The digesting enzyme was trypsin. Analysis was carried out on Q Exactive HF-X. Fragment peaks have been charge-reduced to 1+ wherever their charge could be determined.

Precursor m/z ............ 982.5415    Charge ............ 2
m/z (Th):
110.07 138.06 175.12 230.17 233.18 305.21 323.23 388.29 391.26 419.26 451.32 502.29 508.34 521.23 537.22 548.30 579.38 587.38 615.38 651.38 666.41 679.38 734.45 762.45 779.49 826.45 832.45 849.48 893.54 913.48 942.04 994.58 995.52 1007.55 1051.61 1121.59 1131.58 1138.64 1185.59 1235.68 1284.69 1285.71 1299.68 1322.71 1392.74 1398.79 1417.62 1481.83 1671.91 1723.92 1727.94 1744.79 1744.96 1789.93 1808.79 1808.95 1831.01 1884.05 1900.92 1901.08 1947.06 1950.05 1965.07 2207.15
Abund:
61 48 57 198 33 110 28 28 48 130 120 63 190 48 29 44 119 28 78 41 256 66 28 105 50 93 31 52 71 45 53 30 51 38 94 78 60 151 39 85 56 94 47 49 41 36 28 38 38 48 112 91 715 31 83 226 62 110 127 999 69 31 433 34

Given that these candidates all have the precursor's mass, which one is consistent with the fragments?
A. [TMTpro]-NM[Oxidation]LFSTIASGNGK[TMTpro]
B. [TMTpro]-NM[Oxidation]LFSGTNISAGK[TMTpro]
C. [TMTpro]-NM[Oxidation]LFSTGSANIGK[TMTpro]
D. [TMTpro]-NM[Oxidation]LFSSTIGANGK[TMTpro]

Option B, [TMTpro]-NM[Oxidation]LFSGTNISAGK[TMTpro]. For the b and y ions, the match counts are 10 for A, 16 for B, 11 for C and 10 for D.

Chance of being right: 99%
Peaks accounted for:
cleaved tag 305.21
a1 391.26
b1 419.26
y1 451.32
b2-CH4SO 502.29
y2 508.34
y3 579.38
b3-CH4SO 615.38
a3 651.38
y4 666.41
b3 679.38
b4-CH4SO 762.45
y5 779.49
b4 826.45
b5-CH4SO 849.48
y6 893.54
b5 913.48
y7 994.58
b7-CH4SO 1007.55
y8 1051.61
b8-CH4SO 1121.59
y9 1138.64
b8 1185.59
y10 1285.71
b11-CH4SO 1392.74
y11 1398.79
y12-CH4SO 1481.83